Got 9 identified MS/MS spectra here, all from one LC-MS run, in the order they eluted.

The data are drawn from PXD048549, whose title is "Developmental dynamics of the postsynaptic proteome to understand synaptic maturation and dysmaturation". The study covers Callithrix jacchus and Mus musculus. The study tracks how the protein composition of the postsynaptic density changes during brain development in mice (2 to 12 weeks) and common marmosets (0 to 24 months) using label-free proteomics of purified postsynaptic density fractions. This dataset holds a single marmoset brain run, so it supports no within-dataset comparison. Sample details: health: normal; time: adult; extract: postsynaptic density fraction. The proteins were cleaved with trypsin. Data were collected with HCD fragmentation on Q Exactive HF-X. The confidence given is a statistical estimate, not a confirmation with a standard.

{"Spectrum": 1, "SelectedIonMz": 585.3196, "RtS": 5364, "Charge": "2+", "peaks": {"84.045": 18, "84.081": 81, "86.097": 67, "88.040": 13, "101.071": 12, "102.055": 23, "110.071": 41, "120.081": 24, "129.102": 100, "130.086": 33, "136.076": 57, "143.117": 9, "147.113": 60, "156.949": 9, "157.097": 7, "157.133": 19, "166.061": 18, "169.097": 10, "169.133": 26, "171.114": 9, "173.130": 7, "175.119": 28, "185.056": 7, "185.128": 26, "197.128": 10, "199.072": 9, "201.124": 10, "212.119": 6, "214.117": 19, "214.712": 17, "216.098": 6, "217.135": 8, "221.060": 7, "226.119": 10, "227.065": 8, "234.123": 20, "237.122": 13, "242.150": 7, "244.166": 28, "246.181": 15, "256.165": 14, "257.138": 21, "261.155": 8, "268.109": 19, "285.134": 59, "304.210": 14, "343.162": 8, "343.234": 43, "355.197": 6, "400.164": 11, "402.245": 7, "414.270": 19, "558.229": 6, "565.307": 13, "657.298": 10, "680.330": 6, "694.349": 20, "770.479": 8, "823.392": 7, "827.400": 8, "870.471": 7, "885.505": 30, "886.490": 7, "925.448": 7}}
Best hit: FHDSAVVAPVK [0.99]
Mods: none
Calculated monoisotopic mass: 1168.6241 Da
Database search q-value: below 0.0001
Protein: Microtubule associated protein 6 (MAP6, F6UHV8)
Observed mass: 1168.625 Da
Identified fragments: 129.10 is y1-H2O+, 84.08 is immonium K-NH3, 147.11 is y1+, 285.13 is b2+, 343.23 is y3+, 110.07 is immonium H, 130.09 is y1-NH3+, 885.51 is y9+, 120.08 is immonium F, 257.14 is a2+, 414.27 is y4+, 246.18 is y2+, 88.04 is immonium D, 400.16 is b3+, 657.30 is b6+, 770.48 is y8+, 827.40 is b8+, 558.23 is b5+
Likely co-fragmented peptide: EDTEEYNLR, 2+, precursor 584.76. Ions: 175.12 is y1+, 402.25 is y3+, 565.31 is y4+, 694.35 is y5+, 823.39 is y6+

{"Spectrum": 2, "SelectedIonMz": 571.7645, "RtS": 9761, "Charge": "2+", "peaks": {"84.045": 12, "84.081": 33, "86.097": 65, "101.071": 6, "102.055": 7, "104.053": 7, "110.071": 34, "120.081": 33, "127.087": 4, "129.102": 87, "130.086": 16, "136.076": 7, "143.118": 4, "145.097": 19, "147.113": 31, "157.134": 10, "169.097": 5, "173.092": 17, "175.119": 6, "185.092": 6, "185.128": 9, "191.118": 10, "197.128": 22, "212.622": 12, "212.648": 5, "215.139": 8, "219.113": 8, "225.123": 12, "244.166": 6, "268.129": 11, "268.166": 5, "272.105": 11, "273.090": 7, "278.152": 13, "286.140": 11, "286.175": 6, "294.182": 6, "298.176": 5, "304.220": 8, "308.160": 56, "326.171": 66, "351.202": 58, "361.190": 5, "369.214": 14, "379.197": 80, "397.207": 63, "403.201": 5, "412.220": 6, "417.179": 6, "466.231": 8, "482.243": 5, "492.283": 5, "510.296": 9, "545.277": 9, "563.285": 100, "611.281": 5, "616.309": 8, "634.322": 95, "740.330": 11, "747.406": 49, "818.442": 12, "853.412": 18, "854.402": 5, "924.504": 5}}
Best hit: C[Carboxymethyl]KLEEMGFK [0.99]
Mods: carboxymethylation on C1
Calculated monoisotopic mass: 1141.5148 Da
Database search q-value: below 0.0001
Observed mass: 1141.514 Da
Identified fragments: 129.10 is y1-H2O+, 86.10 is immonium L/I, 351.20 is y3+, 120.08 is immonium F, 84.08 is immonium K-NH3, 147.11 is y1+, 853.41 is y7+, 130.09 is y1-NH3+, 84.05 is immonium E-H2O, 740.33 is y6+, 272.11 is b2-H2O+, 104.05 is immonium M, 102.06 is immonium E, 273.09 is b2-NH3+, 294.18 is y2+, 482.24 is y4+, 611.28 is y5+, 403.20 is b3+

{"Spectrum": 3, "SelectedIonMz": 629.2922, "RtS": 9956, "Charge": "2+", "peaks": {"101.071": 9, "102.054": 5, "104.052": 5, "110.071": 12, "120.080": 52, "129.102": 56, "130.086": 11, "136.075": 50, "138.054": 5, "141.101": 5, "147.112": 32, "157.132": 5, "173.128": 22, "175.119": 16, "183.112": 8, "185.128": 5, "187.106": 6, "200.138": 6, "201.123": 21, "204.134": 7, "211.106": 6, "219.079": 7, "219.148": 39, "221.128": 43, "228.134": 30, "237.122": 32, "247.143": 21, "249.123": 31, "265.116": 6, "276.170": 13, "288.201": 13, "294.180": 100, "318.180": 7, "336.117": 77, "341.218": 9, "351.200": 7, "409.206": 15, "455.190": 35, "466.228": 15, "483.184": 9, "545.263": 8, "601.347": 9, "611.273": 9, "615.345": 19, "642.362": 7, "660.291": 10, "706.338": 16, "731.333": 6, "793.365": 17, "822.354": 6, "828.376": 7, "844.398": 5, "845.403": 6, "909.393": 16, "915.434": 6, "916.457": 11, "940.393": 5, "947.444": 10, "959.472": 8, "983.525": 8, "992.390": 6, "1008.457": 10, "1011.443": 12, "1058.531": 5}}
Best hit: VFAM[Oxidation]SPEEFGK [0.99]
Mods: oxidation on M4
Calculated monoisotopic mass: 1256.5747 Da
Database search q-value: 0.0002
Observed mass: 1256.570 Da
Identified fragments: 129.10 is y1-H2O+, 120.08 is immonium F, 219.15 is a2+, 147.11 is y1+, 247.14 is b2+, 793.37 is y7+, 706.34 is y6+, 1011.44 is y9+, 130.09 is y1-NH3+, 947.44 is y9-CH4SO+, 318.18 is b3+, 204.13 is y2+, 351.20 is y3+, 187.11 is y2-NH3+, 104.05 is immonium M, 102.05 is immonium E, 940.39 is y8+

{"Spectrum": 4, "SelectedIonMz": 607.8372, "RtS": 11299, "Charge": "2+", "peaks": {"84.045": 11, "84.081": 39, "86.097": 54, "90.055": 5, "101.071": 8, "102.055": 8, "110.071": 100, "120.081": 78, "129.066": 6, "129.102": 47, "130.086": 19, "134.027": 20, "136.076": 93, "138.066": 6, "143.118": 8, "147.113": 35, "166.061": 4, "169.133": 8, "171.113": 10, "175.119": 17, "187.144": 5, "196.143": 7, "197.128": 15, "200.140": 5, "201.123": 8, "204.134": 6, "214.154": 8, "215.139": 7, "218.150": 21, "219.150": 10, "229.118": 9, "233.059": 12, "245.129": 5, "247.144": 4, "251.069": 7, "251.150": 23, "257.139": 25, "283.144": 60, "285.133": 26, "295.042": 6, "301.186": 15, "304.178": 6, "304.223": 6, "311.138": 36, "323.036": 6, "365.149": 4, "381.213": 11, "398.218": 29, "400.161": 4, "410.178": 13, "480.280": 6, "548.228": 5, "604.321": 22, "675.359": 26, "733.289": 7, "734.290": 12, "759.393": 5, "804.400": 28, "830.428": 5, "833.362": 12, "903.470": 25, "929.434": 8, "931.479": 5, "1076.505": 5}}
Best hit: AVLTAAIVDADR [0.90]
Mods: none
Calculated monoisotopic mass: 1213.6667 Da
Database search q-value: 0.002
Protein: Serine/threonine-protein kinase MRCK beta (CDC42BPB, A0A8I3WDP2)
Observed mass: 1213.660 Da
Identified fragments: 86.10 is immonium L/I, 175.12 is y1+, 171.11 is b2+, 143.12 is a2+, 830.43 is y8+, 931.48 is y9+, 759.39 is y7+

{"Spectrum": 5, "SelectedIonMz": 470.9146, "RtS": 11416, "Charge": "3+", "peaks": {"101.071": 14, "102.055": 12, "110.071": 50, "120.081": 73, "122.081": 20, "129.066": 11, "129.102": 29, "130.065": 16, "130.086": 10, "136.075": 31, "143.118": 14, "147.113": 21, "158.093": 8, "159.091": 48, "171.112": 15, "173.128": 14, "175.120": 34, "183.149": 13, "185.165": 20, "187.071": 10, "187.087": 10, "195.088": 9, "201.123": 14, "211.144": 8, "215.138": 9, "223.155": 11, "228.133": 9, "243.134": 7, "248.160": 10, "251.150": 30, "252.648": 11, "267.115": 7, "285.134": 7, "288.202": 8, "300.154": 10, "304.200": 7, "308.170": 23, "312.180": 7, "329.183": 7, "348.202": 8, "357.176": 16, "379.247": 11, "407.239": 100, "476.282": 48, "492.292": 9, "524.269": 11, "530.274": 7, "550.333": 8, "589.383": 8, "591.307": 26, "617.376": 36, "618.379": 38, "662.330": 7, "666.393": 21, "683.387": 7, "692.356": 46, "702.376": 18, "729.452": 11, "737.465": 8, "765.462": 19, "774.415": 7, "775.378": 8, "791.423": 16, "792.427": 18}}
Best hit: GHLIAWANNMGVK [0.90]
Mods: none
Calculated monoisotopic mass: 1409.7238 Da
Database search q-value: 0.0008
Observed mass: 1409.722 Da
Identified fragments: 110.07 is immonium H, 159.09 is immonium W, 129.10 is y1-H2O+, 308.17 is b3+, 147.11 is y1+, 130.09 is y1-NH3+, 492.29 is b5+, 195.09 is b2+, 662.33 is y6+

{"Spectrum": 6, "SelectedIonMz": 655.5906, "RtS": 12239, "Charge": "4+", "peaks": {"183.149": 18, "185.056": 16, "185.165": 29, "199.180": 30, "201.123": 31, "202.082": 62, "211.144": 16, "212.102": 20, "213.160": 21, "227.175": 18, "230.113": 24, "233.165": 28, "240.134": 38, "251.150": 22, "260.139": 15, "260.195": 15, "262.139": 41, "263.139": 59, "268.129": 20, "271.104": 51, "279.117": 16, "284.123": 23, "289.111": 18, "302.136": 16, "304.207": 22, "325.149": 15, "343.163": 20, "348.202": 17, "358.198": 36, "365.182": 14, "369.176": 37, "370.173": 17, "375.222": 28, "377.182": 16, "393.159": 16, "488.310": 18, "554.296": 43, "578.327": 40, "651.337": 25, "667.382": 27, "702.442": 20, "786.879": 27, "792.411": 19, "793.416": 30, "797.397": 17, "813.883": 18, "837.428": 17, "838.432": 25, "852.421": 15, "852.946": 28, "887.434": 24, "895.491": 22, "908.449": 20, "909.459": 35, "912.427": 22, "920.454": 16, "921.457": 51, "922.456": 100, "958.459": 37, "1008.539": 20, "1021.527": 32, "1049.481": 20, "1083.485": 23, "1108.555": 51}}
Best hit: QGVTPLHLASQEGHTDM[Oxidation]VTLLLDK [0.90]
Mods: oxidation on M17
Calculated monoisotopic mass: 2618.3374 Da
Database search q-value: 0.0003
Observed mass: 2618.333 Da
Identified fragments: 1108.56 is y20-H2O++, 262.14 is y2+, 578.33 is b6-H2O+, 369.18 is b4-NH3+, 358.20 is y3-NH3+, 375.22 is y3+, 651.34 is y11++, 887.43 is y16++, 268.13 is b3-NH3+, 702.44 is y6+, 488.31 is y4+

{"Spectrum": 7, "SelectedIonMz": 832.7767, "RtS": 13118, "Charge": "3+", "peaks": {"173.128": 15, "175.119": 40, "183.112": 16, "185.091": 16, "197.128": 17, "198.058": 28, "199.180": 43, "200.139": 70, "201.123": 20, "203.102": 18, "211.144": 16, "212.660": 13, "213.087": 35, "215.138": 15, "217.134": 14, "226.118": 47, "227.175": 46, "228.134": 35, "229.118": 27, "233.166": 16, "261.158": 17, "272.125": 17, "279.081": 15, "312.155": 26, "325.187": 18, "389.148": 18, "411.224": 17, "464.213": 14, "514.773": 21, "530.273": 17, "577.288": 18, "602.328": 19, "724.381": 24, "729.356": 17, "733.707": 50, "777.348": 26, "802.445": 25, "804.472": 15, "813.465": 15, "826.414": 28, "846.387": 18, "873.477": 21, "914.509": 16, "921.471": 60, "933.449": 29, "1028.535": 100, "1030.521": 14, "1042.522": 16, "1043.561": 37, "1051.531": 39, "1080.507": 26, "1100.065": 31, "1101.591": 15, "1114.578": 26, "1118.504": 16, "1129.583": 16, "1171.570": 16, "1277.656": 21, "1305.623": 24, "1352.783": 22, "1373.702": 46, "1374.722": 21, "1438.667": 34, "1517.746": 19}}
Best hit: LLAPPGPDSFKPFTPESLANIER [0.90]
Mods: none
Calculated monoisotopic mass: 2495.3060 Da
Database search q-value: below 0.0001
Observed mass: 2495.308 Da
Identified fragments: 1028.54 is y9+, 733.71 is y20+++, 227.18 is b2+, 1373.70 is y12+, 199.18 is a2+, 175.12 is y1+, 1051.53 is y19++, 1100.07 is y20++, 802.45 is y7+, 514.77 is y9++, 602.33 is y5+, 1042.52 is y19-H2O++, 1129.58 is y10+, 464.21 is internal PPGPD

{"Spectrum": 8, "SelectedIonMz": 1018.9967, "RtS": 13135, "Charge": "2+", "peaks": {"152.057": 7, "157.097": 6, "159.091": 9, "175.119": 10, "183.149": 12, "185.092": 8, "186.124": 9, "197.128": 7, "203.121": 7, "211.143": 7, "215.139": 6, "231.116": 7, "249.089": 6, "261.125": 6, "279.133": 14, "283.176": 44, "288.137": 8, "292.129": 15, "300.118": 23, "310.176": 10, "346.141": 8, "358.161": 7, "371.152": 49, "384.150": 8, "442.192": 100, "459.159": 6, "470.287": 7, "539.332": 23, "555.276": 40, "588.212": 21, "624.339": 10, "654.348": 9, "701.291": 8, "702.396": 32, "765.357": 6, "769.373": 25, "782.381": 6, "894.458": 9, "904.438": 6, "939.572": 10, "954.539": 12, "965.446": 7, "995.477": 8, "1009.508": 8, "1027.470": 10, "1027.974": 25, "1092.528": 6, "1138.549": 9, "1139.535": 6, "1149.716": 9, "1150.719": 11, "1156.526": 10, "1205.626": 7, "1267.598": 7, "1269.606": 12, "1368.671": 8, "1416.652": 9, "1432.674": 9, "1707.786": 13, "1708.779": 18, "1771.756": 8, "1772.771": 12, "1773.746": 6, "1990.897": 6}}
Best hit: VMGFGLYLM[Oxidation]DGNVSNIYK [0.90]
Mods: oxidation on M9
Calculated monoisotopic mass: 2035.9747 Da
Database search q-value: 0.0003
Observed mass: 2035.979 Da
Identified fragments: 1269.61 is y11+, 310.18 is y2+, 624.34 is y5+, 1156.53 is y10+, 1432.67 is y12+, 894.46 is y8+, 1009.51 is y9+, 288.14 is b3+, 1368.67 is y12-CH4SO+, 231.12 is b2+, 203.12 is a2+, 1092.53 is y10-CH4SO+

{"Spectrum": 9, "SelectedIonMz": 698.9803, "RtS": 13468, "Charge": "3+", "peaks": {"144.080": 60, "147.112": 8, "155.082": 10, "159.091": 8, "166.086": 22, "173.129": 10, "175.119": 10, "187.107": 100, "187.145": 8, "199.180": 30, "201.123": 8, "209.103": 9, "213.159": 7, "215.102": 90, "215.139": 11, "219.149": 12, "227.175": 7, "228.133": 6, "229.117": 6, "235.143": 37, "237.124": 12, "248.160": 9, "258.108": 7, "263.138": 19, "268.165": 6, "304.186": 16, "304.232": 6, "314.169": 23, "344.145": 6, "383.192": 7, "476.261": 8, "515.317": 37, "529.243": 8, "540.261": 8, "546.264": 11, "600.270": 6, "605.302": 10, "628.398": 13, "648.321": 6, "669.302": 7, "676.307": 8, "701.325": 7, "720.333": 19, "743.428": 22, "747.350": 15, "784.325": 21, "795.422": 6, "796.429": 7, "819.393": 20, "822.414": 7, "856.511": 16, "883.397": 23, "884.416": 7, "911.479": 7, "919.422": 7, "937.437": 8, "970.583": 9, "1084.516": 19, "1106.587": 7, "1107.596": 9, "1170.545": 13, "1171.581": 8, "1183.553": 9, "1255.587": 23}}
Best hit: VYYDETAQEIVDEFAM[Oxidation]R [0.90]
Mods: oxidation on M16
Calculated monoisotopic mass: 2093.9252 Da
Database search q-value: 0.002
Observed mass: 2093.919 Da
Identified fragments: 235.14 is a2+, 883.40 is y7+, 784.33 is y6+, 720.33 is y6-CH4SO+, 263.14 is b2+, 605.30 is y5-CH4SO+, 175.12 is y1+, 476.26 is y4-CH4SO+, 540.26 is y4+, 669.30 is y5+